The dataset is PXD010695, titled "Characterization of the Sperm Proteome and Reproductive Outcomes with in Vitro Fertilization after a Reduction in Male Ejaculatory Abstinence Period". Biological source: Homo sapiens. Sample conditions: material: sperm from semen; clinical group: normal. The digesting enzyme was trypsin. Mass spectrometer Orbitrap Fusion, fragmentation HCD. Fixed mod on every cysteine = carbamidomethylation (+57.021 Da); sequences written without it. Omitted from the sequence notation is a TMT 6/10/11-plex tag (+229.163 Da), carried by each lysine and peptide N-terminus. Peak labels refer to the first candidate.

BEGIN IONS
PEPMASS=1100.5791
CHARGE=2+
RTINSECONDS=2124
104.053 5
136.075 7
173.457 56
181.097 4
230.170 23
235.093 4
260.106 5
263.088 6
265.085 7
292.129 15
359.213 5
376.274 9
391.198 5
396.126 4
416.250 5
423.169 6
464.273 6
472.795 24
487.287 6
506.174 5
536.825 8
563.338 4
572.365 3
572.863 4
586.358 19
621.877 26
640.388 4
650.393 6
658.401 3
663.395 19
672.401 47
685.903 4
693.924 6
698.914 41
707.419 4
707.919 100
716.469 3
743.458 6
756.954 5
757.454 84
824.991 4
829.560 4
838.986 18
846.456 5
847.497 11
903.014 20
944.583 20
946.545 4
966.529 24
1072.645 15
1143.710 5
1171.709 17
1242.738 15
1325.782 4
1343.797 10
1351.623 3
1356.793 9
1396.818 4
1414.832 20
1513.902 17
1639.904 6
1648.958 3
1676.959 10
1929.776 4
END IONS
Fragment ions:
707.919: b9++
757.454: b10++
672.401: b8++
698.914: b9-H2O++
621.877: b7++
230.170: cleaved tag
944.583: b4
903.014: b12++
1414.832: b9
663.395: b8-H2O++
838.986: b11++
1513.902: b10
1171.709: b6
1242.738: b7
292.129: internal-YQ
1072.645: b5
1343.797: b8
1676.959: b11
136.075: imm. Y
265.085: y2
423.169: internal-YQM
263.088: internal-MM
104.053: imm. M
391.198: internal-VYQ
1143.710: a6
359.213: b1
506.174: y4-H2O
260.106: internal-QM
396.126: y3
235.093: internal-MM-CO
1396.818: b9-H2O
829.560: b3
1325.782: b8-H2O
1648.958: a11
716.469: b2
ID: EKLDQVATAVYQMMD (near certain, 99%)
Modifications: only the fixed ones | Formula: C90[13C]8H160N20[15N]2O30S2 | Monoisotopic mass: 2199.1321 Da | Error: +5.2 ppm | Bond coverage: 13 of 14 | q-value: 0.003 | Protein: Izumo sperm-egg fusion protein 4 (IZUMO4, Q1ZYL8) | Precursor neutral mass: 2199.144 Da | Specificity: one end was not made by the enzyme